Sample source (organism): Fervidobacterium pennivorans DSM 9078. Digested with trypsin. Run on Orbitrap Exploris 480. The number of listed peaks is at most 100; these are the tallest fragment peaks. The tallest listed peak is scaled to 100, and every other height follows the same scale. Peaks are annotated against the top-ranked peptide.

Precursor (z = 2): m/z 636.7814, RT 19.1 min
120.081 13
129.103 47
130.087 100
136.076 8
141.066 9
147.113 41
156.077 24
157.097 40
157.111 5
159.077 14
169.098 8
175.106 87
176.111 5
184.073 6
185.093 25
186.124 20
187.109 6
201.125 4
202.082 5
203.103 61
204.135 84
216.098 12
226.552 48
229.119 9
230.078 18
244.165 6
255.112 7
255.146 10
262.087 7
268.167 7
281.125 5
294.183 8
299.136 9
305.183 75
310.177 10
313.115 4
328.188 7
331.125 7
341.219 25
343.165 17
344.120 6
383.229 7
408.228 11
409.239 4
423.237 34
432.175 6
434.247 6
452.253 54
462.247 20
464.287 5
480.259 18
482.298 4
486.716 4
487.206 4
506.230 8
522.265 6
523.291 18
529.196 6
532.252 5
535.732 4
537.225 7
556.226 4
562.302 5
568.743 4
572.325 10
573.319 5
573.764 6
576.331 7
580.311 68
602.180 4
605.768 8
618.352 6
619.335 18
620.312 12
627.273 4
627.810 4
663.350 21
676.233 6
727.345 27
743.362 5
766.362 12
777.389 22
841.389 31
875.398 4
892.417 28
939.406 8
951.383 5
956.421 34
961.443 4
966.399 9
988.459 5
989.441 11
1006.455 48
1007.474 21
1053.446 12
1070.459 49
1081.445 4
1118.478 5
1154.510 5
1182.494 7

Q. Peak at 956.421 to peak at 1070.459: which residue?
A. They sit 114.038 apart, and that matches asparagine (N) (residue mass 114.043).

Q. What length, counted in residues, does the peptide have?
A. 12 residues long.

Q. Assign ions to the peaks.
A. 147.113 -> y1 +K, 204.135 -> y2 +G, 305.183 -> y3 +T, 452.253 -> y4 +F, 523.291 -> y5 +A, 580.311 -> y6 +G, 727.345 -> y7 +M(+15.99), 841.389 -> y8 +N, 956.421 -> y9 +D, 1070.459 -> y10 +N, 535.732 -> y10++, 203.103 -> b2 +TT, 432.175 -> b4 +ND, 129.103 -> y1-H2O, 130.087 -> y1-NH3, 186.124 -> y2-H2O, 187.109 -> y2-NH3, 562.302 -> y6-H2O, 663.350 -> y7-CH4SO, 777.389 -> y8-CH4SO, 892.417 -> y9-CH4SO, 1006.455 -> y10-CH4SO, 185.093 -> b2-H2O, 299.136 -> b3-H2O, 529.196 -> b5-NH3, 676.233 -> b6-NH3, 175.106 -> a2, 141.066 -> internal TG-H2O, 159.077 -> internal TG, 202.082 -> internal ND-CO, 216.098 -> internal TN, 230.078 -> internal ND, 262.087 -> internal NM(+15.99), 313.115 -> internal TND-H2O, 331.125 -> internal TND, 344.120 -> internal NDN, 120.081 -> Imm-F, 176.111 -> a2 M+1

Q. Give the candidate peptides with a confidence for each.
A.
* TTNDNM(+15.99)GAFTGK (prob. 0.99)

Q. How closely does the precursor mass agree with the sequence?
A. Calculated m/z: 636.7799; error: +2.4 ppm.

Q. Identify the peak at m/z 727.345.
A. The peak at m/z 727.345 is the ion y7, which here means the last 7 residues (MGAFTGK), charge 1+.